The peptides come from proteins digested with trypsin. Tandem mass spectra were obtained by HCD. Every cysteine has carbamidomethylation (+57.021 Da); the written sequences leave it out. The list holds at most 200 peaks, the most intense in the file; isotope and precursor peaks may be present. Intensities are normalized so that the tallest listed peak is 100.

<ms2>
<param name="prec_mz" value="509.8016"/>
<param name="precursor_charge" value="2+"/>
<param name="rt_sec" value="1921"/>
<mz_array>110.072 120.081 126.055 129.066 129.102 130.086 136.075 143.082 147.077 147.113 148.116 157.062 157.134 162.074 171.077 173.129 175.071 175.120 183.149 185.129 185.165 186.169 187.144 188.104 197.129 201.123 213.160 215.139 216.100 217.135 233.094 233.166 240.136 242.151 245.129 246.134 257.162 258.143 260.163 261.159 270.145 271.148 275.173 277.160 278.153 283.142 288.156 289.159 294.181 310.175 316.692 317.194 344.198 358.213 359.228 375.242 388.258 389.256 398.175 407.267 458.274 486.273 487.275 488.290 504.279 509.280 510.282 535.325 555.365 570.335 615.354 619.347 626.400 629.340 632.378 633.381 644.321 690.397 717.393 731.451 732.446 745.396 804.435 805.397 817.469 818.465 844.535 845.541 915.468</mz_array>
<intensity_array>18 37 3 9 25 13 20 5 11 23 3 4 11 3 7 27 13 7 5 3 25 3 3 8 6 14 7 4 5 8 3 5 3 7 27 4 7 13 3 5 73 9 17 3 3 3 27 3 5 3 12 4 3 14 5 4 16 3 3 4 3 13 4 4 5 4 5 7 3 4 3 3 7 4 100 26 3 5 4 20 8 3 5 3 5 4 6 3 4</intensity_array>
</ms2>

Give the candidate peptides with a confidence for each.
SSLVPFIQK
Match confidence: 99%
Alternatives: none

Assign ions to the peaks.
ion	m/z
immonium F	120.081
y1-H2O	129.102
y1-NH3	130.086
a2	147.077
y1	147.113
y1 M+1	148.116
b2-H2O	157.062
SL-CO internal	173.129
b2	175.071
LV-CO internal	185.165
LV-CO internal M+1	186.169
VP internal	197.129
SL internal	201.123
LV internal	213.160
PF-CO internal	217.135
FI-CO internal	233.166
IQ internal	242.151
PF internal	245.129
PF internal M+1	246.134
y2-H2O	257.162
y2-NH3	258.143
a3	260.163
FI internal	261.159
b3-H2O	270.145
b3-H2O M+1	271.148
y2	275.173
b3	288.156
b3 M+1	289.159
y5++	316.692
y5++ M+1	317.194
VPF internal	344.198
PFI internal	358.213
y3	388.258
PFIQ internal	486.273
PFIQ internal M+1	487.275
y4	535.325
y5-NH3	615.354
y5	632.378
y5 M+1	633.381
y6	731.451
y7	844.535
y7 M+1	845.541

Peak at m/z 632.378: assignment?
That peak, m/z 632.378, is y5: the last 5 residues (PFIQK), charge 1+.

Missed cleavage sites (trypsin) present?
There are none.

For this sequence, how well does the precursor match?
The calculated m/z is 509.8002, so the error is +2.7 ppm.

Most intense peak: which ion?
It is y5 at m/z 632.378: the last 5 residues (PFIQK), charge 1+.